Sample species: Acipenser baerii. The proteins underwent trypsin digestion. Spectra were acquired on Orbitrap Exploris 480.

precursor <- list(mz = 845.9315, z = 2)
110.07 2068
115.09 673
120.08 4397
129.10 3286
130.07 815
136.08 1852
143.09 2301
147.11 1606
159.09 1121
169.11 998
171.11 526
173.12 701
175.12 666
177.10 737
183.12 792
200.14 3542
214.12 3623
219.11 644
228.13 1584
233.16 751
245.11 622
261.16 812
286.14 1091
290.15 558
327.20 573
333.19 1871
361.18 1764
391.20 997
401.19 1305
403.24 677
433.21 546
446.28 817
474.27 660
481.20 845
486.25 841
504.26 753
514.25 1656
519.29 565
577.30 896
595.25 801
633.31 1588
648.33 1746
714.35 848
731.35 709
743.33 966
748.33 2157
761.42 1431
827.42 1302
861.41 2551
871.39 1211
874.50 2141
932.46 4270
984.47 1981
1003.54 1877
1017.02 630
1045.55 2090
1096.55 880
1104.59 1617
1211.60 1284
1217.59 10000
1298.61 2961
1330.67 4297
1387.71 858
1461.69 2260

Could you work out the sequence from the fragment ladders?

Converting the precursor at m/z 845.9315 (2+) to neutral mass gives 1689.848 Da.

y series read C-terminus first; origin at water plus a proton (19.018):
y1 147.11: +128.09 = K
y 504.26: +357.15 = a gap, left open
y 633.31: +129.05 = E
y 748.33: +115.02 = D
y 861.41: +113.08 = L/I
y 932.46: +71.05 = A
y 1045.55: +113.09 = L/I
y 1217.59: +172.04 = a gap, perhaps D + G
y 1330.67: +113.08 = L/I
Step from the final y ion to the whole peptide (MH+): 360.19 = a gap, left open

b ions, from the N-terminus, starting at a proton (1.007):
b 214.12: +213.11 = a gap, perhaps G + R, or N + V
b 361.18: +147.06 = F
b 474.27: +113.09 = L/I

Together the steps give [gap 213.11]FL[gap 172.04]LALDE[gap 357.15]K, with each open stretch written as its mass. I and L are not distinguished.

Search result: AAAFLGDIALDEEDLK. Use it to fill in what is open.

The gap of 213.11 is AAA, calculated 213.111.
The gap of 172.04 is GD, calculated 172.048.
The gap of 357.15 is EDL, calculated 357.154.
The peptide's calculated mass is 1689.846 Da.

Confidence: 0.99
Fragment annotation: 147.11 is y1, 504.26 is y4, 633.31 is y5, 748.33 is y6, 861.41 is y7, 932.46 is y8, 1045.55 is y9, 1217.59 is y11, 1330.67 is y12, 214.12 is b3, 361.18 is b4, 474.27 is b5, 129.10 is y1-H2O, 486.25 is y4-H2O, 1298.61 is b13-H2O, 115.09 is a2, 333.19 is a4, 446.28 is a5, 171.11 is internal LG, 219.11 is internal AF, 233.16 is internal FL-CO, 261.16 is internal FL, 286.14 is internal LGD, 290.15 is internal AAF, 403.24 is internal AAFL, 433.21 is internal FLGD, 120.08 is immonium F